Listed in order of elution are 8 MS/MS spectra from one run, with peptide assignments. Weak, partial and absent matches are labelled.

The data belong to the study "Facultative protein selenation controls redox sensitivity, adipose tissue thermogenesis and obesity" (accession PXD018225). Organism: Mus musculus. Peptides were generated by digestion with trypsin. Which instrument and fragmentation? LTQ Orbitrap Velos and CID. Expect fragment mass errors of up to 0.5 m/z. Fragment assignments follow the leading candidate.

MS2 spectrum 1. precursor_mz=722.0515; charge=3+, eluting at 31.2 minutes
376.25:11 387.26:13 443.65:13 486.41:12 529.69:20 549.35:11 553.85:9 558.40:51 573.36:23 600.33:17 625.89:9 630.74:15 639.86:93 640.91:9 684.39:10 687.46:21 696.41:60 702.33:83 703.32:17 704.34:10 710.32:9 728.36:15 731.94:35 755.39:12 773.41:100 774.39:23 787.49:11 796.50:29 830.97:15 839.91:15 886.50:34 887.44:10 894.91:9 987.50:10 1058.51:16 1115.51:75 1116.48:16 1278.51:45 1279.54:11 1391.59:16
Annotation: 376.25 [y1 +K(tmt)], 573.36 [y3 +S(-h2o)Q], 702.33 [y4 +E], 773.41 [y5 +A], 387.26 [y5(2+)], 886.50 [y6 +L], 443.65 [y6(2+)], 553.85 [y8(2+) +GY], 600.33 [b4], 728.36 [b5 +Q], 987.50 [b8 +GSD], 1058.51 [b9 +A], 529.69 [b9(2+)], 1115.51 [b10 +G], 558.40 [b10(2+)], 1278.51 [b11 +Y], 639.86 [b11(2+)], 1391.59 [b12 +L], 696.41 [b12(2+)], 731.94 [b13(2+) +A], 796.50 [b14(2+) +E], 830.97 [b15(2+) +S(-h2o)], 684.39 [y4-H2O], 755.39 [y5-H2O], 549.35 [b10-H2O(2+)], 630.74 [b11-H2O(2+)], 687.46 [b12-H2O(2+)], 787.49 [b14-H2O(2+)], 894.91 [b16(2+) or y15-H2O(2+)], 703.32 [y4 isotope], 774.39 [y5 isotope], 887.44 [y6 isotope], 1116.48 [b10 isotope], 1279.54 [b11 isotope]
Assignment: (tmt)-AGLEQGSDAGYLAES(-h2o)QK(tmt)
Certainty: 80%

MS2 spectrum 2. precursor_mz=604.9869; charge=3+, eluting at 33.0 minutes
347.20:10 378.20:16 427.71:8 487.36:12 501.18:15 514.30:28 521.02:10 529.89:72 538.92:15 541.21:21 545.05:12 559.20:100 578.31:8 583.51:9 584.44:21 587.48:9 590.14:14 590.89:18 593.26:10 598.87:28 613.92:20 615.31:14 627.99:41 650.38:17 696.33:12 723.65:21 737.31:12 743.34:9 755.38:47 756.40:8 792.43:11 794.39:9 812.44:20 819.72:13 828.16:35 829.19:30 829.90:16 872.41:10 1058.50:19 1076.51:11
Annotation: no assignments
Assignment: no peptide assigned

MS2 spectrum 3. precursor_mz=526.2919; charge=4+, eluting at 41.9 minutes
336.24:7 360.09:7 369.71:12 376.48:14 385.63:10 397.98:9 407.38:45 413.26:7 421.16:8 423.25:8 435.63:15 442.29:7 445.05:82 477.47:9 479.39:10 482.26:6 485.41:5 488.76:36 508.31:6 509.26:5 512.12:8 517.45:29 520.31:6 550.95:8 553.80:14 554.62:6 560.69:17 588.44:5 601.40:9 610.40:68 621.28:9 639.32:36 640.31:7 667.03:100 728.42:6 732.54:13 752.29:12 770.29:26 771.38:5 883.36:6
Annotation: 423.25 [y3 +TFR], 639.32 [y5 +DT], 770.29 [y6 +M], 385.63 [y6(2+)], 883.36 [y7 +L], 442.29 [y7(2+)], 336.24 [b4(2+)], 553.80 [b8(2+)], 369.71 [b8(3+)], 610.40 [b9(2+) +L], 407.38 [b9(3+)], 667.03 [b10(2+) +L], 445.05 [b10(3+)], 732.54 [b11(2+) +M], 488.76 [b11(3+)], 621.28 [y5-H2O], 752.29 [y6-H2O], 601.40 [b9-H2O(2+) or y15(3+)], 640.31 [y5 isotope], 771.38 [y6 isotope]
Assignment: (tmt)-AVRN(deam)HQGLLLMDTTFR
Certainty: 65%
Not ruled out: (tmt)-AVRNHQ(deam)GLLLMDTTFR, 10%; (tmt)-AVR(cit)NHQGLLLMDTTFR, 5%

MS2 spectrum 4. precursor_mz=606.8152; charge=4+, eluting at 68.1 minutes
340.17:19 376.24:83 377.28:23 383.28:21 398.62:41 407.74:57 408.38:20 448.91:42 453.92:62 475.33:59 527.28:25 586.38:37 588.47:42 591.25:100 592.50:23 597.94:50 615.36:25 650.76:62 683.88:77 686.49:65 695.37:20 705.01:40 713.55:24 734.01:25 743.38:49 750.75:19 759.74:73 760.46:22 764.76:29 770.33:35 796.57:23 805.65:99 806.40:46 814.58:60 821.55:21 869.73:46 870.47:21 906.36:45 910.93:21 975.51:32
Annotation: 376.24 [y1 +K(tmt)], 475.33 [y2 +V], 814.58 [y5 +PIE], 407.74 [y5(2+)], 686.49 [y10(2+)], 759.74 [y11(2+) +F], 869.73 [y13(2+) +GY], 615.36 [b4], 743.38 [b6 +AG], 906.36 [b7 +Y], 527.28 [b8(2+) +F], 705.01 [b11(2+) +N(-nh3)EE], 770.33 [b12(2+) +M], 805.65 [b13(2+) +A], 910.93 [b15(2+) +PI], 975.51 [b16(2+) +E], 377.28 [y1 isotope]
Assignment: (tmt)-AANEAGYFN(-nh3)EEMAPIEVK(tmt)
Certainty: 35%

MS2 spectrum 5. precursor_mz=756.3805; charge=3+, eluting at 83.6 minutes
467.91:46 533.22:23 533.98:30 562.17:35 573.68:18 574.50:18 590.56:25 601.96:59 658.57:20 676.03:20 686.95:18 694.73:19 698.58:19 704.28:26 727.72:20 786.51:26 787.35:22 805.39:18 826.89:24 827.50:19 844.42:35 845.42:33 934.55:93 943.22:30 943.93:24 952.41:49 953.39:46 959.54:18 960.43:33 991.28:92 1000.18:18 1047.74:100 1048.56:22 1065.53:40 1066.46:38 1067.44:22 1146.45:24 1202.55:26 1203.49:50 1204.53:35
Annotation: 844.42 [y7], 959.54 [y8 +D], 573.68 [y10(2+) +GE], 1202.55 [y11 +G], 601.96 [y11(2+)], 658.57 [y12(2+) +L], 704.28 [b5], 805.39 [b6 +T], 952.41 [b7 +F], 1065.53 [b8 +L], 533.22 [b8(2+)], 562.17 [b9(2+) +G], 590.56 [b10(2+) +G], 827.50 [y7-NH3]
Assignment: (tmt)-STNGDTFLGGEDFD(-h2o)QALLR
Certainty: 25%
Not ruled out: (tmt)-STNGDTFLGGED(-h2o)FDQALLR, 5%

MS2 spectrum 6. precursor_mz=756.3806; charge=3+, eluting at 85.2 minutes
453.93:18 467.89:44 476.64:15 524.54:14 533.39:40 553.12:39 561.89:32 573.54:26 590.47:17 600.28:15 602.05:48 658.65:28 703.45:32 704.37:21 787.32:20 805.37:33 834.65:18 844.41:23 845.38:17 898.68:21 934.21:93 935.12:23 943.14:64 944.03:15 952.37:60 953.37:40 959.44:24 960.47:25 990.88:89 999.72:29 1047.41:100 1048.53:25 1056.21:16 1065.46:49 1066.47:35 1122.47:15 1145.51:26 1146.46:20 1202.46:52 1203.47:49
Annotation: 600.28 [y5], 959.44 [y8 +D(-h2o)FD], 1145.51 [y10 +GE], 573.54 [y10(2+)], 1202.46 [y11 +G], 602.05 [y11(2+)], 658.65 [y12(2+) +L], 805.37 [b6], 952.37 [b7 +F], 476.64 [b7(2+)], 1065.46 [b8 +L], 1122.47 [b9 +G], 561.89 [b9(2+)], 590.47 [b10(2+) +G], 703.45 [b12(2+) +ED(-h2o)], 834.65 [b14(2+) +FD], 898.68 [b15(2+) +Q], 934.21 [b16(2+) +A], 990.88 [b17(2+) +L], 1047.41 [b18(2+) +L], 844.41 [y7-H2O], 787.32 [b6-H2O], 953.37 [b7 isotope], 1066.47 [b8 isotope], 1146.46 [y10 isotope], 1203.47 [y11 isotope]
Assignment: (tmt)-STNGDTFLGGED(-h2o)FDQALLR
Certainty: 20%
Not ruled out: (tmt)-STNGDTFLGGEDFD(-h2o)QALLR, 10%; (tmt)-STNGDTFLGGE(-h2o)DFDQALLR, 5%

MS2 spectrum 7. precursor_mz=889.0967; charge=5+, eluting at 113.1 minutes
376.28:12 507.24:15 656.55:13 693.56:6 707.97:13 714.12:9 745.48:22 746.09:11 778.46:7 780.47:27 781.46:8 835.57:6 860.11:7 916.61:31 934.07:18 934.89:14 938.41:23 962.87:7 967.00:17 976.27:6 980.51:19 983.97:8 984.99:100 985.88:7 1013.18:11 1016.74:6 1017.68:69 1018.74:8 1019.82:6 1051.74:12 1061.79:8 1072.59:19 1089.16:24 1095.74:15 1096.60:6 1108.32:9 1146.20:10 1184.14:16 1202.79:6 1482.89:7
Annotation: no assignments
Assignment: no peptide assigned

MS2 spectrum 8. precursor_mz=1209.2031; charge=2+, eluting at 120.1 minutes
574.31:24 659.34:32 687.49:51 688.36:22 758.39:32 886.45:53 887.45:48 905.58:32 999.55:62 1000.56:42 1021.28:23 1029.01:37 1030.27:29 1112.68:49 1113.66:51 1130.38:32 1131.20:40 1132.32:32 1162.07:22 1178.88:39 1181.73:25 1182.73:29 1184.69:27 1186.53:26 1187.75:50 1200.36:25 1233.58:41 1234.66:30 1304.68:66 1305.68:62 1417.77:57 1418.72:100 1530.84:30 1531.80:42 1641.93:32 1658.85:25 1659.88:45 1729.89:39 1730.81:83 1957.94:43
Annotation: 905.58 [y5], 1233.58 [y8 +AQE], 1304.68 [y9 +A], 1417.77 [y10 +I], 1530.84 [y11 +I], 1658.85 [y12 +Q], 1729.89 [y13 +A], 1029.01 [y17(2+)], 574.31 [b4], 687.49 [b5 +I], 758.39 [b6 +A], 886.45 [b7 +Q], 999.55 [b8 +I], 1112.68 [b9 +I], 1021.28 [b17(2+)], 659.34 [a5], 1200.36 [parent-NH3(2+)], 688.36 [b5 isotope], 1000.56 [b8 isotope], 1234.66 [y8 isotope], 1305.68 [y9 isotope]
Assignment: (tmt)-MVGGIAQIIAAQEEMLRK(tmt) selected as M+1
Certainty: 95%
Molecular formula: C100[13C]8H188N26[15N]2O29S2 | Bonds covered: 10 of 17 | Species: Mus musculus | Residues the ladder does not order: V2-G4, A11-E13, E14-R17